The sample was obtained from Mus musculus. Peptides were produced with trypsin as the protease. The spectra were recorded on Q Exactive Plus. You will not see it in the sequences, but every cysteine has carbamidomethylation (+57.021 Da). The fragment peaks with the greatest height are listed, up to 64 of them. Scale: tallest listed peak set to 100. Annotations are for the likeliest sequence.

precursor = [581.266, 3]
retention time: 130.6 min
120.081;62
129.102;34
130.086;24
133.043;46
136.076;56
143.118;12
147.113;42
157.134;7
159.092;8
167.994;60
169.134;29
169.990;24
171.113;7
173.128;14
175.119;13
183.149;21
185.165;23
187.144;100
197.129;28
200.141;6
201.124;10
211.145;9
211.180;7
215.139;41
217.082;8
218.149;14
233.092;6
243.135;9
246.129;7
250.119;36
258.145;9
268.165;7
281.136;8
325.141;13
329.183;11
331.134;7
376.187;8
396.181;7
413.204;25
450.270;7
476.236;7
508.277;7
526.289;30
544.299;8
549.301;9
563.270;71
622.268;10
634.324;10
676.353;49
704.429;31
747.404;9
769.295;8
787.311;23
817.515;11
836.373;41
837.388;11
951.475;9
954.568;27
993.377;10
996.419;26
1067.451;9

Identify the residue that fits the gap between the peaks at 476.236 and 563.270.
A difference of 87.034 is observed; it matches serine (S), residue mass 87.032.

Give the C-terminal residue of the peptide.
That is lysine (K).

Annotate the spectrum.
| m/z | ion |
|---|---|
| 147.11 | y1 +K |
| 218.15 | y2 +A |
| 476.24 | y4 +EE |
| 563.27 | y5 +S |
| 676.35 | y6 +L |
| 996.42 | y8 +CC |
| 1067.45 | y9 +A |
| 215.14 | b2 +TL |
| 544.30 | b5 +ESI |
| 129.10 | y1-H2O |
| 130.09 | y1-NH3 |
| 200.14 | y2-H2O |
| 201.12 | y2-NH3 |
| 329.18 | y3-H2O |
| 197.13 | b2-H2O |
| 413.20 | b4-H2O |
| 526.29 | b5-H2O |
| 187.14 | a2 |
| 217.08 | int ES |
| 243.14 | int LE |
| 133.04 | Imm-C(cam) |

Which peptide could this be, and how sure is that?
TLESIMACCLSEEAK (very strong)

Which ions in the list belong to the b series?
b2 and b5.

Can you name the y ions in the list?
y1, y2, y4, y5, y6, y8 and y9.

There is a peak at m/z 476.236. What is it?
The peak at m/z 476.236 is assigned to y4, which represents the last 4 residues (EEAK), charge 1+.